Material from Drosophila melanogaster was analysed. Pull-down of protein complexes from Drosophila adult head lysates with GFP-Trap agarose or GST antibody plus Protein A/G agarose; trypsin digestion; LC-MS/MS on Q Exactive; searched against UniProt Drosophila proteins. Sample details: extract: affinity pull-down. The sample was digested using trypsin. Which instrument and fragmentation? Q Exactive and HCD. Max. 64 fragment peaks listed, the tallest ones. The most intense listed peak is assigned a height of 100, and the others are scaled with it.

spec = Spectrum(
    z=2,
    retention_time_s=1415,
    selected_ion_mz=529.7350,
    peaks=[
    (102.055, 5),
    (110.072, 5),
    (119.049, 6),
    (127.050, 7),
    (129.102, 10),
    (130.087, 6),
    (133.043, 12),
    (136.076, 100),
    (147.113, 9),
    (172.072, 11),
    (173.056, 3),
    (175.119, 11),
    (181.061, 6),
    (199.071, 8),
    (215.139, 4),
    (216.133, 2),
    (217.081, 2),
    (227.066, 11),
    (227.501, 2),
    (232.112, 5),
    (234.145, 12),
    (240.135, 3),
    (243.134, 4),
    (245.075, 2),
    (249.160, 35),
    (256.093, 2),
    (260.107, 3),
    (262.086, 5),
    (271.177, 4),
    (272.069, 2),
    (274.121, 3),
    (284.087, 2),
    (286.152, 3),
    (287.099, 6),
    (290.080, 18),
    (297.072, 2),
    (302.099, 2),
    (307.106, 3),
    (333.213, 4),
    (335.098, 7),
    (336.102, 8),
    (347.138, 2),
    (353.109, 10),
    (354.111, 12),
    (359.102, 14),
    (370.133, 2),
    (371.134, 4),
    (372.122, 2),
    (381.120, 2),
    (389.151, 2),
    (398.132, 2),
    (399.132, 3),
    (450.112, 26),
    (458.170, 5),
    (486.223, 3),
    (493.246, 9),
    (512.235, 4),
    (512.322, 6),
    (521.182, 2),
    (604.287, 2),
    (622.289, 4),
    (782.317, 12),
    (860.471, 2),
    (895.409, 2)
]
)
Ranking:
#1 YIC(cam)EC(cam)VSK | 99%
Mods: carbamidomethylation on C3 and carbamidomethylation on C5; Explained intensity: 59%; Neutral mass: 1057.455 Da; Stretches of unproven order: none
Assignments: y1 (147.113) | y2 (234.145) | y3 (333.213) | y4 (493.246) | y5 (622.289) | y6 (782.317) | y7 (895.409) | y1-H2O (129.102) | y1-NH3 (130.087) | y2-H2O (216.133) | a2 (249.160) | internal C(cam)V-CO (232.112) | internal C(cam)V (260.107) | internal C(cam)E-CO (262.086) | internal C(cam)E-H2O (272.069) | internal IC(cam) (274.121) | internal C(cam)E (290.080) | internal C(cam)VS (347.138) | internal EC(cam)V (389.151) | internal C(cam)EC(cam) (450.112) | imm(E) (102.055) | imm(C(cam)) (133.043) | imm(Y) (136.076)